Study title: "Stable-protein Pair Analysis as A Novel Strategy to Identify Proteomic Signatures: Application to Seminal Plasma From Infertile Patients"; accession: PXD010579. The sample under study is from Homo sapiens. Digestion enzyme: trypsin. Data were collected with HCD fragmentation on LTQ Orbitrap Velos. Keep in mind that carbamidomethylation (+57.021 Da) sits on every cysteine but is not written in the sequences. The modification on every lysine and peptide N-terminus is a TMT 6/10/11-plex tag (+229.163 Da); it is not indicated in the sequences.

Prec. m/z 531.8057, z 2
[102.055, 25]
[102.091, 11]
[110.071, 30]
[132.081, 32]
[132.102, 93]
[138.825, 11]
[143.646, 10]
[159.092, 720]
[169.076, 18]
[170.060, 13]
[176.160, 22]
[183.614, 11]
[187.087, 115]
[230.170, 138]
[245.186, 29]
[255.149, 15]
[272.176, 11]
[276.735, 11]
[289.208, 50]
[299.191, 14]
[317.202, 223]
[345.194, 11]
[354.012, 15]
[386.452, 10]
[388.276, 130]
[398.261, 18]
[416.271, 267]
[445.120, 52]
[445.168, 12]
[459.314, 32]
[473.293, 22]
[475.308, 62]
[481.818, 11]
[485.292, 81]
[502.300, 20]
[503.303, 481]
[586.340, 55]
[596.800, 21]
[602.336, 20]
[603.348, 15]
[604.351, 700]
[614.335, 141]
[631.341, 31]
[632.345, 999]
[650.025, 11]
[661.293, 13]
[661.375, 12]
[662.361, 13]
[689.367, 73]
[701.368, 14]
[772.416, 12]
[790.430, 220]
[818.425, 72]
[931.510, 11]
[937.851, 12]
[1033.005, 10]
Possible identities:
#1 SVSEWII - 98%
Formula: C47[13C]4H80N9[15N]O14
Precursor mass error: +0.8 ppm
Intensity explained: 84%
Bonds covered: 6 of 6
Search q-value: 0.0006
From protein: Beta-microseminoprotein (MSMB, P08118)
Protein positions: 108-114
Protein's organism: Homo sapiens
Observed mass: 1061.597 Da
Peaks accounted for:
- 632.345: b4+
- 159.092: imm W
- 604.351: a4+
- 503.303: b3+
- 416.271: b2+
- 317.202: b1+
- 790.430: a5+
- 614.335: b4-H2O+
- 230.170: cleaved tag
- 388.276: a2+
- 132.102: y1+
- 485.292: b3-H2O+
- 818.425: b5+
- 475.308: a3+
- 289.208: a1+
- 245.186: y2+
- 102.055: imm E
- 398.261: b2-H2O+
- 931.510: b6+